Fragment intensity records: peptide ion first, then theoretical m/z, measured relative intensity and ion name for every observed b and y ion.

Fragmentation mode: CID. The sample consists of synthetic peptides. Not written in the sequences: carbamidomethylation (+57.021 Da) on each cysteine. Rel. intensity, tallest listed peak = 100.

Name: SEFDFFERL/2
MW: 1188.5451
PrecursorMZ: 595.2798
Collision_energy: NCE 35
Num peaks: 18
217.082 34 b_2
288.203 19 y_2
356.195 1 y_5++
364.150 12 b_3
417.246 24 y_3
479.177 17 b_4
487.243 33 y_7++
529.733 100 b_8++
551.764 2 y_8++
564.314 51 y_4
626.246 17 b_5
711.382 35 y_5
773.314 10 b_6
826.409 41 y_6
902.357 11 b_7
973.478 84 y_7
1058.458 6 b_8
1102.520 1 y_8

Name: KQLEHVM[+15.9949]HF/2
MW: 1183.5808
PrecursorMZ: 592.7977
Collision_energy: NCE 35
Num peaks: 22
257.161 5 b_2
275.128 1 y_4++
303.145 21 y_2
318.677 1 b_5++
343.658 2 y_5++
368.211 4 b_6++
370.245 3 b_3
408.179 1 y_6++
441.729 1 b_7++
450.181 14 y_3
499.287 12 b_4
510.258 100 b_8++
528.750 43 y_8++
549.249 14 y_4
636.346 13 b_5
686.308 29 y_5
735.415 23 b_6
815.350 8 y_6
882.450 22 b_7
928.435 25 y_7
1019.509 2 b_8
1056.493 8 y_8

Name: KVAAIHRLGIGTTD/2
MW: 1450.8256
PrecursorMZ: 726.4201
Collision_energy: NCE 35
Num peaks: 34
228.171 2 b_2
235.092 3 y_2
299.208 3 b_3
336.140 1 y_3
370.245 6 b_4
393.162 6 y_4
445.290 2 b_8++
473.801 5 b_9++
483.329 28 b_5
485.259 6 y_9++
506.246 5 y_5
530.343 24 b_10++
541.801 6 y_10++
558.854 12 b_11++
563.267 10 y_6
577.320 6 y_11++
609.378 28 b_12++
612.838 59 y_12++
620.388 23 b_6
659.901 65 b_13++
662.373 48 y_13++
676.351 17 y_7
776.489 24 b_7
832.452 55 y_8
889.573 29 b_8
946.594 12 b_9
969.511 100 y_9
1059.679 15 b_10
1082.595 29 y_10
1116.700 4 b_11
1153.632 19 y_11
1217.748 2 b_12
1224.670 22 y_12
1323.738 13 y_13

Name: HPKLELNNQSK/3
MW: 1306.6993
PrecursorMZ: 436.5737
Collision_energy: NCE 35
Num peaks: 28
147.113 2 y_1
182.111 1 b_3++
234.145 4 y_2
235.119 6 b_2
238.653 1 b_4++
295.648 1 y_5++
303.174 2 b_5++
352.190 4 y_6++
359.716 7 b_6++
362.203 2 y_3
363.214 2 b_3
473.759 2 b_8++
476.246 12 y_4
476.298 12 b_4
537.301 7 y_9++
537.788 7 b_9++
581.304 9 b_10++
585.828 100 y_10++
590.289 25 y_5
605.341 3 b_5
703.373 9 y_6
718.425 1 b_6
832.416 3 y_7
832.468 3 b_7
945.500 6 y_8
946.510 4 b_8
1073.595 1 y_9
1074.569 1 b_9

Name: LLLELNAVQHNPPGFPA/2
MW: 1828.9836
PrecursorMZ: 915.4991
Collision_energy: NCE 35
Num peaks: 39
334.176 5 y_3
340.259 1 b_3
391.198 1 y_4
469.302 4 b_4
482.735 1 y_9++
488.250 24 y_5
532.270 1 y_10++
566.330 1 b_10++
582.386 4 b_5
585.303 87 y_6
623.351 13 b_11++
624.810 1 y_12++
671.878 11 b_12++
681.352 2 y_13++
696.429 4 b_6
699.346 10 y_7
720.404 4 b_13++
745.873 1 y_14++
748.915 16 b_14++
767.466 9 b_7
802.415 2 y_15++
836.405 21 y_8
858.957 1 y_16++
866.535 11 b_8
870.975 8 b_16++
964.464 14 y_9
994.593 13 b_9
1063.532 13 y_10
1131.652 13 b_10
1134.569 8 y_11
1245.695 100 b_11
1248.612 12 y_12
1342.748 32 b_12
1361.696 4 y_13
1439.801 1 b_13
1490.739 1 y_14
1496.822 9 b_14
1603.823 1 y_15
1643.890 57 b_15

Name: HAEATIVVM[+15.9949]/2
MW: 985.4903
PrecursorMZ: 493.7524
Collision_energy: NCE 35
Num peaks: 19
166.053 43 y_1
205.095 1 b_4++
209.103 1 b_2
265.122 74 y_2
312.161 1 b_6++
338.146 2 b_3
361.695 8 b_7++
364.190 29 y_3
409.183 2 b_4
411.229 23 b_8++
477.274 7 y_4
510.231 4 b_5
578.322 1 y_5
623.315 32 b_6
649.359 1 y_6
722.383 100 b_7
778.401 1 y_7
821.452 97 b_8
849.439 1 y_8

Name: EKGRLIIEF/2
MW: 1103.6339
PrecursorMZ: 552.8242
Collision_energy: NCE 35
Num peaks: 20
166.086 8 y_1
258.145 1 b_2
295.129 14 y_2
315.166 1 b_3
349.221 1 b_6++
395.745 13 y_6++
405.763 7 b_7++
408.213 15 y_3
424.255 1 y_7++
470.285 100 b_8++
471.267 4 b_4
488.303 18 y_8++
521.297 15 y_4
584.352 4 b_5
634.381 1 y_5
697.436 25 b_6
790.482 14 y_6
810.520 49 b_7
847.504 25 y_7
939.562 13 b_8

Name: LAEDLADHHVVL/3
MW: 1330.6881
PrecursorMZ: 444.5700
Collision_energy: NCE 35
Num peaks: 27
132.102 5 y_1
185.128 15 b_2
231.170 9 y_2
314.171 41 b_3
330.239 2 y_3
395.714 3 y_7++
429.198 17 b_4
433.206 3 b_8++
452.256 4 y_8++
467.298 1 y_4
501.736 17 b_9++
509.769 10 y_9++
542.282 3 b_5
551.270 67 b_10++
574.291 100 y_10++
600.804 60 b_11++
604.357 1 y_5
609.809 67 y_11++
613.319 1 b_6
719.383 5 y_6
728.346 2 b_7
790.421 2 y_7
865.405 1 b_8
903.505 1 y_8
1002.464 3 b_9
1018.532 1 y_9
1101.532 1 b_10

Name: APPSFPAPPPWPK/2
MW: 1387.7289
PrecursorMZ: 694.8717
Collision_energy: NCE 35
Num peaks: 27
244.166 3 y_2
266.150 1 b_3
353.182 3 b_4
361.205 1 y_6++
430.245 1 y_3
445.250 1 y_8++
500.250 44 b_5
518.784 3 y_9++
527.298 1 y_4
562.300 1 y_10++
597.303 2 b_6
610.827 28 y_11++
624.350 2 y_5
659.353 45 y_12++
668.340 10 b_7
721.403 18 y_6
765.393 1 b_8
792.440 3 y_7
862.446 1 b_9
889.493 100 y_8
959.499 1 b_10
1036.562 7 y_9
1123.594 4 y_10
1145.578 8 b_11
1220.646 36 y_11
1242.631 1 b_12
1317.699 1 y_12

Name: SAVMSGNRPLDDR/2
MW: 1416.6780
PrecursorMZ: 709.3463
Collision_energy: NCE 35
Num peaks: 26
258.145 2 b_3
290.146 41 y_2
386.209 1 y_6++
389.185 1 b_4
405.173 2 y_3
443.230 1 y_7++
476.217 1 b_5
507.263 1 b_10++
515.257 1 y_9++
518.257 1 y_4
533.239 1 b_6
564.777 1 b_11++
580.777 2 y_10++
615.310 10 y_5
622.290 1 b_12++
630.312 1 y_11++
771.411 1 y_6
803.383 7 b_8
885.454 1 y_7
900.436 1 b_9
942.475 1 y_8
1013.520 4 b_10
1029.507 1 y_9
1128.547 100 b_11
1160.548 1 y_10
1243.574 20 b_12

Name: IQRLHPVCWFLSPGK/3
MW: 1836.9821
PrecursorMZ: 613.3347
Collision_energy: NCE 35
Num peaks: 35
204.134 1 y_2
242.150 1 b_2
251.155 1 y_5++
256.171 1 b_4++
301.187 19 y_3
324.689 13 y_6++
324.701 13 b_5++
373.227 8 b_6++
388.219 14 y_4
398.251 4 b_3
417.729 1 y_7++
422.761 41 b_7++
497.744 5 y_8++
501.303 4 y_5
502.777 27 b_8++
511.335 6 b_4
547.279 3 y_9++
595.805 95 y_10++
595.816 95 b_9++
648.372 100 y_6
648.394 100 b_5
725.892 10 b_11++
745.447 2 b_6
769.408 41 b_12++
798.927 10 y_13++
834.451 20 y_7
844.515 6 b_7
846.446 12 b_14++
862.956 5 y_14++
994.482 50 y_8
1004.546 1 b_8
1093.550 2 y_9
1190.603 8 y_10
1190.625 8 b_9
1450.778 1 b_11

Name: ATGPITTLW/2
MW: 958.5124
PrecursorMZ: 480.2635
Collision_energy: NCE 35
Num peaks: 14
173.092 1 b_2
205.097 28 y_1
230.114 3 b_3
318.181 6 y_2
327.166 1 b_4
419.229 24 y_3
440.250 68 b_5
520.277 100 y_4
541.298 29 b_6
633.361 1 y_5
642.346 8 b_7
730.413 5 y_6
755.430 42 b_8
787.435 1 y_7